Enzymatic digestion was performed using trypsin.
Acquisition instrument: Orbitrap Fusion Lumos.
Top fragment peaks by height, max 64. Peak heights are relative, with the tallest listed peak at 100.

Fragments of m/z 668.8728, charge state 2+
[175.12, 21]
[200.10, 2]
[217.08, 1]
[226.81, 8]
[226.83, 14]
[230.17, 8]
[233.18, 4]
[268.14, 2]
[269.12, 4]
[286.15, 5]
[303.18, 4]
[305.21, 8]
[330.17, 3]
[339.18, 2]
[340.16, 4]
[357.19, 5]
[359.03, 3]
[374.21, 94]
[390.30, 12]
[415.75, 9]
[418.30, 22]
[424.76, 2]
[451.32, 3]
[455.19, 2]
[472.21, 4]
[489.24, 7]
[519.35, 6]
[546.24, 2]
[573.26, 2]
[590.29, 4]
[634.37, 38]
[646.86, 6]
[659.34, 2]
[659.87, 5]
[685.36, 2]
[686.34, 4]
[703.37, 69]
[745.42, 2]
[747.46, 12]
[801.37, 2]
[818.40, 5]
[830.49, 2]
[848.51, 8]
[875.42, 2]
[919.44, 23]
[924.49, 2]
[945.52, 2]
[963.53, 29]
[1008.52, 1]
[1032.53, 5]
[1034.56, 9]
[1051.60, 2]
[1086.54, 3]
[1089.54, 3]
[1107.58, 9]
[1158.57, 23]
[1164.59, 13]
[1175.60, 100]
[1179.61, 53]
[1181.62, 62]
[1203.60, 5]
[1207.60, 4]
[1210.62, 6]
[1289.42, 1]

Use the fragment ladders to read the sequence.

The 2+ precursor ion, m/z 668.8728, has neutral mass 1335.731 Da.

y series, reading in from the C-terminus, initial value water plus a proton (19.018):
y1 175.12: +156.10 = R
y2 303.18: +128.06 = Q
y3 374.21: +71.03 = A
y4 489.24: +115.03 = D
y5 590.29: +101.05 = T
y6 703.37: +113.08 = L/I
y7 818.40: +115.03 = D
y8 919.44: +101.04 = T
Final y -> MH+: 417.30 = L/I with the terminal +304.21

b series, N-terminal end first, starting from the mass of a proton (1.007):
b1 418.30: +417.29 = L/I with the terminal +304.21
b2 519.35: +101.05 = T
b3 634.37: +115.02 = D
b4 747.46: +113.09 = L/I
b5 848.51: +101.05 = T
b6 963.53: +115.02 = D
b7 1034.56: +71.03 = A
Last b ion to MH+ minus water: 284.17 = perhaps Q + R (order unknown)

With a calculated mass of 1335.732 Da, (tmtpro)-ITDLTDAQR is the matched peptide. The masses do not tell L from I, so that choice is not read from the ladders.

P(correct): 0.99
Fragment matches: 175.12 [y1]; 200.10 [int(AQ)]; 217.08 [int(TD)]; 286.15 [y2-NH3]; 303.18 [y2]; 305.21 [tag ion]; 330.17 [int(TDL)]; 357.19 [y3-NH3]; 374.21 [y3]; 390.30 [a1]; 418.30 [b1]; 472.21 [y4-NH3]; 489.24 [y4]; 519.35 [b2]; 573.26 [y5-NH3]; 590.29 [y5]; 634.37 [b3]; 659.87 [precursor-H2O++]; 685.36 [y6-H2O]; 686.34 [y6-NH3]; 703.37 [y6]; 747.46 [b4]; 801.37 [y7-NH3]; 818.40 [y7]; 830.49 [b5-H2O]; 848.51 [b5]; 919.44 [y8]; 945.52 [b6-H2O]; 963.53 [b6]; 1034.56 [b7]